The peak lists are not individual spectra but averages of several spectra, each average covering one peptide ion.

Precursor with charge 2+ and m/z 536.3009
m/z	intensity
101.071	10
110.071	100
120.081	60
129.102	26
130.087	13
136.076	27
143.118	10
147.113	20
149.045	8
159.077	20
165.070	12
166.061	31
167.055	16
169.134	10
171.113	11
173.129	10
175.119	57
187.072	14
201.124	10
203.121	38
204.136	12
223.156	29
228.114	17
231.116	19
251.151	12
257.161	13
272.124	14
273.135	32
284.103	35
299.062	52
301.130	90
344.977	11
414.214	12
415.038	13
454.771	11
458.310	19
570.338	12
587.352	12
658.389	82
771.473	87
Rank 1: YHIAEALVR
Posterior probability: 99%
Mods: none
Chemical formula: C49H78N14O13
Protein match: Isoleucine--tRNA ligase (ileS, P00956)
Species: Escherichia coli
Ion assignments: 110.071: H immonium, 136.076: Y immonium, 175.119: y1, 223.156: internal HI-CO, 251.151: internal HI, 257.161: y2-NH3, 272.124: internal AEA, 273.135: a2, 301.130: b2, 414.214: b3, 454.771: y8++, 458.310: y4, 587.352: y5, 658.389: y6, 771.473: y7

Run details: The sample was sourced from Escherichia coli. How were the ions fragmented? By HCD.